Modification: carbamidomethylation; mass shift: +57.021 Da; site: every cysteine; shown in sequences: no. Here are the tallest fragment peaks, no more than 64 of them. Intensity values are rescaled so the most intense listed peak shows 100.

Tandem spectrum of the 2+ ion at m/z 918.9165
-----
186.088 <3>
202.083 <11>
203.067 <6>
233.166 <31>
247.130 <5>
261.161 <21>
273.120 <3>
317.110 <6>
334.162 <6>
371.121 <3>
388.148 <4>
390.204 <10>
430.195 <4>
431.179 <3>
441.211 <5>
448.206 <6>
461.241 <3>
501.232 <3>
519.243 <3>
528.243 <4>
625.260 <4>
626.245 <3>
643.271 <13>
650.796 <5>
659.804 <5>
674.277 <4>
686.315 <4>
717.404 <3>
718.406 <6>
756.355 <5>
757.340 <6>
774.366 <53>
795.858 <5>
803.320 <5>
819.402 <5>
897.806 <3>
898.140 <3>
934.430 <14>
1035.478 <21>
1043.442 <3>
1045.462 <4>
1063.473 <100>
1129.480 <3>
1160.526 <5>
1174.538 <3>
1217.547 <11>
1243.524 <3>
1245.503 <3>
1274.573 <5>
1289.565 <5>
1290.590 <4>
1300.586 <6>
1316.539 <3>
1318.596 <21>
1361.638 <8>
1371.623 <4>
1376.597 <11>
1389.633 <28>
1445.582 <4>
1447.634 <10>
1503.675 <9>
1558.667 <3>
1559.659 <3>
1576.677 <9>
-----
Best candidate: FLEASDRDEPGTANSDL
Certainty: 99%
Other contenders: none found
Calculated monoisotopic mass: 1835.8174 Da | Share of listed intensity explained: 87% | Bond coverage: 14 of 16 | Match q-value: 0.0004 | Source protein: Cadherin-16 (CDH16, O75309) | Organism: Homo sapiens | Observed mass: 1835.818 Da
Peaks accounted for: 186.088 is AN internal | 202.083 is NS internal | 203.067 is SD internal | 233.166 is a2 | 247.130 is y2 | 261.161 is b2 | 273.120 is ANS internal | 317.110 is NSD internal | 334.162 is y3 | 388.148 is ANSD internal | 390.204 is b3 | 430.195 is y4-18 | 431.179 is y4-17 | 441.211 is PGTAN internal | 448.206 is y4 | 461.241 is b4 | 501.232 is y5-18 | 519.243 is y5 | 528.243 is PGTANS internal | 650.796 is b12-18^2+ | 659.804 is b12^2+ | 686.315 is b13-18^2+ | 756.355 is y8-18 | 757.340 is y8-17 | 774.366 is y8 | 795.858 is b15^2+ | 819.402 is b7 | 934.430 is b8 | 1035.478 is a9 | 1045.462 is b9-18 | 1063.473 is b9 | 1160.526 is b10 | 1174.538 is y11 | 1217.547 is b11 | 1289.565 is y12 | 1300.586 is b12-18 | 1318.596 is b12 | 1361.638 is a13 | 1371.623 is b13-18 | 1376.597 is y13 | 1389.633 is b13 | 1447.634 is y14 | 1503.675 is b14 | 1558.667 is y15-18 | 1559.659 is y15-17 | 1576.677 is y15

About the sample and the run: Source species: Homo sapiens. The proteins had been digested by chymotrypsin. Fragmented by HCD.